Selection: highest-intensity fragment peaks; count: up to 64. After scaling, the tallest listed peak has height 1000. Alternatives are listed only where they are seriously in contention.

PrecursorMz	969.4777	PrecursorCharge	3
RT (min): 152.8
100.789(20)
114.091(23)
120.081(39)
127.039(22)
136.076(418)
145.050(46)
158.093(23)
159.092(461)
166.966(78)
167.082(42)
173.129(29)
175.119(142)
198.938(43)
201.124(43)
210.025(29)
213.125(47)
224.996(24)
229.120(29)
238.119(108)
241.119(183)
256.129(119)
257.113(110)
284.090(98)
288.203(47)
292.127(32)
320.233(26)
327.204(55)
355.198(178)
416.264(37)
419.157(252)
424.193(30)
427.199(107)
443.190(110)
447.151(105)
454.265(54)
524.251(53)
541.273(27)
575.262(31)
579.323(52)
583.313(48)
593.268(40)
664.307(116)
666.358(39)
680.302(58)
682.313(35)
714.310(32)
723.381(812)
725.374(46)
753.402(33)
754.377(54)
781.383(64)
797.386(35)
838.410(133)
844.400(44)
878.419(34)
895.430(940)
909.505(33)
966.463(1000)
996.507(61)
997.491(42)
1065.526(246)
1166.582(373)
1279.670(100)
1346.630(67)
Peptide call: [Acetyl]-VDWPSAVVEGGSSGSGLLTVAGDGSYQLR (moderate)
Neutral mass: 2905.411 Da
Explained peaks:
100.789(20) <unknown>
114.091(23) <a1+>
120.081(39) <unknown>
127.039(22) <unknown>
136.076(418) <Y immonium>
145.050(46) <unknown>
158.093(23) <y1-NH3+>
159.092(461) <W immonium>
166.966(78) <unknown>
167.082(42) <unknown>
173.129(29) <int. TV-CO>
175.119(142) <y1+>
198.938(43) <unknown>
201.124(43) <int. TV>
210.025(29) <unknown>
213.125(47) <unknown>
224.996(24) <unknown>
229.120(29) <a2+>
238.119(108) <int. PSA-H2O>
241.119(183) <unknown>
256.129(119) <int. PSA>
257.113(110) <b2+>
284.090(98) <unknown>
288.203(47) <y2+>
292.127(32) <int. YQ>
320.233(26) <unknown>
327.204(55) <unknown>
355.198(178) <int. PSAV>
416.264(37) <y3+>
419.157(252) <unknown>
424.193(30) <unknown>
427.199(107) <unknown>
443.190(110) <b3+>
447.151(105) <unknown>
454.265(54) <int. PSAVV>
524.251(53) <unknown>
541.273(27) <unknown>
575.262(31) <unknown>
579.323(52) <y4+>
583.313(48) <int. PSAVVE>
593.268(40) <unknown>
664.307(116) <unknown>
666.358(39) <y5+>
680.302(58) <b6-H2O+>
682.313(35) <unknown>
714.310(32) <unknown>
723.381(812) <y6+>
725.374(46) <unknown>
753.402(33) <unknown>
754.377(54) <unknown>
781.383(64) <unknown>
797.386(35) <b7+>
838.410(133) <y7+>
844.400(44) <unknown>
878.419(34) <unknown>
895.430(940) <y8+>
909.505(33) <unknown>
966.463(1000) <y9+>
996.507(61) <unknown>
997.491(42) <y21-NH3++>
1065.526(246) <y10+>
1166.582(373) <y11+>
1279.670(100) <y12+>
1346.630(67) <unknown>

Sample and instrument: Digestion was done with trypsin. Analysis was carried out on Q Exactive HF.